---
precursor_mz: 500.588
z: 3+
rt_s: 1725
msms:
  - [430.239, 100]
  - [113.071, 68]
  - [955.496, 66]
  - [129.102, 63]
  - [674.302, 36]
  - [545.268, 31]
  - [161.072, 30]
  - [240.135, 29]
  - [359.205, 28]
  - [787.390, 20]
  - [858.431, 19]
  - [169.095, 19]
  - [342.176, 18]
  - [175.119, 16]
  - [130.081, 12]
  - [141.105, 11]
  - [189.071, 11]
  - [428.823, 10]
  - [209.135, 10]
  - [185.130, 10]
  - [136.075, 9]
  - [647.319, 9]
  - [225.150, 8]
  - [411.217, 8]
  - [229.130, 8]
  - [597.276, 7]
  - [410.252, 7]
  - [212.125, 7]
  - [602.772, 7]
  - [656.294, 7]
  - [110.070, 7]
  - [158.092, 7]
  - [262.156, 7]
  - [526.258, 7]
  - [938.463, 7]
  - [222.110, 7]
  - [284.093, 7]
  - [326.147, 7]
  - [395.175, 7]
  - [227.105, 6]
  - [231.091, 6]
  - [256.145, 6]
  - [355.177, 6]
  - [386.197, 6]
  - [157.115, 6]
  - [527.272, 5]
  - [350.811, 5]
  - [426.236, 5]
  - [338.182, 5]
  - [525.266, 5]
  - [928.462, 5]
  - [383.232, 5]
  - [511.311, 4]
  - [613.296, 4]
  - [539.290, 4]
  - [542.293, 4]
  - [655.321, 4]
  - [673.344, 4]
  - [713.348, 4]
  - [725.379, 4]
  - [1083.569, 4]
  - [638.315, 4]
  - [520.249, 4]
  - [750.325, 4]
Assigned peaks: y1 (175.119); y2 (262.156); y3 (359.205); y4 (430.239); y6 (674.302); y7 (787.390); y8 (858.431); y10 (1083.569); y10(2+) (542.293); b2 (189.071); b5 (545.268); b9 (955.496); y1-NH3 (158.092); y3-NH3 (342.176); y6-H2O (656.294); y13-NH3(2+) (713.348); b5-H2O (527.272); b9-NH3 (938.463); a2 (161.072); internal PA (169.095); internal EKPA (426.236)
Leading candidate: GMVEKPAIEDAPSR (99%)
Modifications: none
Formula: C63H106N18O22S
Explained intensity: 51%
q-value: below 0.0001
Protein: UTP--glucose-1-phosphate uridylyltransferase (Cgl0882, Q8NS04)
Measured neutral mass: 1498.742 Da

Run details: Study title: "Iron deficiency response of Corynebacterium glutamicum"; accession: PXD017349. Sampled organism(s): Corynebacterium glutamicum ATCC 13032. Sample details: strain: ATCC 13032; genotype: wild type; material: cells; medium: glucose minimal medium; time: late exponential phase; treatment: regular iron; dose: 36 µM iron. The digestion used trypsin. Spectra were acquired on TripleTOF 6600.